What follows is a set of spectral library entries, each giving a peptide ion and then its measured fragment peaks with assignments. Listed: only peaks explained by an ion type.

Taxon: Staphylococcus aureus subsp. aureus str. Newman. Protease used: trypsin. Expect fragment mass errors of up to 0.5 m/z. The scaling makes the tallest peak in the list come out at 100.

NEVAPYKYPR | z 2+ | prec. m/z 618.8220
216.14; 2 "a2+"
226.18; 4 "b2-H2O+"
244.10; 15 "b2+"
272.19; 3 "y2+"
315.23; 2 "a3+"
325.24; 4 "b3-H2O+"
326.17; 5 "b3-NH3+"
343.18; 29 "b3+"
397.26; 3 "b4-NH3+"
412.34; 17 "y6++"
414.16; 7 "b4+"
435.32; 11 "y3+"
436.46; 2 "y3+ M+1"
447.86; 16 "y7++"
497.46; 35 "y8++"
552.90; 7 "y9-H2O++"
561.96; 7 "y9++"
563.49; 6 "y4+"
609.62; 26 "parent-H2O++"
726.62; 4 "y5+"
823.59; 100 "y6+"
824.59; 18 "y6+ M+1"
894.61; 59 "y7+"
895.64; 11 "y7+ M+1"
965.62; 3 "b8+"
993.72; 19 "y8+"
994.72; 3 "y8+ M+1"
Certainty: very strong

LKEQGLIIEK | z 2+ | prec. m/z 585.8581
225.14; 2 "b2-NH3+"
242.08; 14 "b2+"
258.18; 3 "y2-H2O+"
276.10; 5 "y2+"
353.17; 4 "b3-H2O+"
371.16; 11 "b3+"
389.25; 11 "y3+"
502.30; 8 "y4+"
529.36; 54 "y9++"
576.62; 38 "parent-H2O++"
615.46; 3 "y5+"
654.50; 2 "y6-H2O+"
672.41; 21 "y6+"
673.55; 4 "y6+ M+1"
765.50; 4 "b7-NH3+"
782.61; 14 "b7+"
800.51; 22 "y7+"
801.50; 4 "y7+ M+1"
895.64; 15 "b8+"
896.63; 3 "b8+ M+1"
911.59; 10 "y8-H2O+"
912.63; 3 "y8-H2O+ M+1"
929.57; 100 "y8+"
930.63; 13 "y8+ M+1"
1024.58; 16 "b9+"
1025.40; 3 "b9+ M+1"
Certainty: very strong

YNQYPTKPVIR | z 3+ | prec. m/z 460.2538
136.03; 8 "immonium Y"
175.16; 5 "y1+"
242.58; 10 "y4++"
260.19; 7 "b2-H2O+"
261.07; 8 "b2-NH3+"
278.09; 12 "b2+"
306.71; 3 "y5++"
357.32; 4 "y6++"
405.89; 49 "y7++"
439.59; 18 "b7-H2O++ or b7-NH3++"
484.35; 33 "y4+"
487.40; 47 "y8++"
551.45; 100 "y9++"
569.24; 8 "b4+"
608.50; 99 "y10++"
810.58; 8 "y7+"
Certainty: very strong

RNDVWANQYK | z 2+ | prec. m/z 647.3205
243.11; 8 "a2+"
310.21; 22 "y2+"
369.27; 10 "b3-NH3+"
386.18; 52 "b3+"
420.25; 10 "y3-H2O+"
421.23; 13 "y3-NH3+"
485.28; 50 "b4+"
492.79; 26 "b8++"
552.19; 27 "y4+"
574.45; 15 "b9++"
623.37; 34 "y5+"
638.11; 65 "parent-H2O++"
671.35; 66 "b5+"
672.44; 13 "b5+ M+1"
714.43; 11 "a6+"
725.45; 6 "b6-NH3+"
742.39; 56 "b6+"
743.47; 16 "b6+ M+1"
791.45; 6 "y6-H2O+"
809.50; 23 "y6+"
839.34; 15 "b7-NH3+"
856.42; 45 "b7+"
857.50; 12 "b7+ M+1"
908.51; 49 "y7+"
909.51; 10 "y7+ M+1"
956.59; 9 "a8+"
984.54; 100 "b8+"
985.61; 28 "b8+ M+1"
1130.68; 10 "b9-NH3+"
1137.66; 8 "y9+"
1147.72; 50 "b9+"
1148.69; 21 "b9+ M+1"
Certainty: very strong

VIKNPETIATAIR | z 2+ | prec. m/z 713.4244
437.31; 4 "b4-H2O+"
438.41; 4 "b4-NH3+"
455.33; 28 "b4+"
456.25; 2 "b4+ M+1"
460.38; 3 "y4+"
531.44; 5 "y5+"
543.47; 3 "y10++"
607.40; 66 "y11++"
664.09; 5 "y12++"
704.23; 34 "parent-H2O++"
745.50; 4 "y7+"
874.61; 2 "y8+"
895.64; 2 "b8+"
966.74; 2 "b9+"
971.67; 100 "y9+"
972.77; 5 "y9+ M+1"
1068.76; 3 "y10-NH3+"
1085.74; 46 "y10+"
1086.74; 3 "y10+ M+1"
1213.89; 7 "y11+"
1251.88; 3 "b12+"
Certainty: very strong

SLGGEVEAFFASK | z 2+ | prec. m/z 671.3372
201.17; 36 "b2+"
452.33; 20 "y4+"
525.32; 26 "b6-H2O+"
543.39; 39 "b6+"
599.47; 33 "y5+"
653.48; 87 "y6-NH3+"
654.52; 47 "y6-NH3+ M+1"
662.19; 61 "parent-H2O++"
799.59; 93 "y7+"
898.54; 93 "y8+"
1037.70; 15 "b10+"
1108.60; 11 "b11+"
1141.60; 100 "y11+"
Certainty: very strong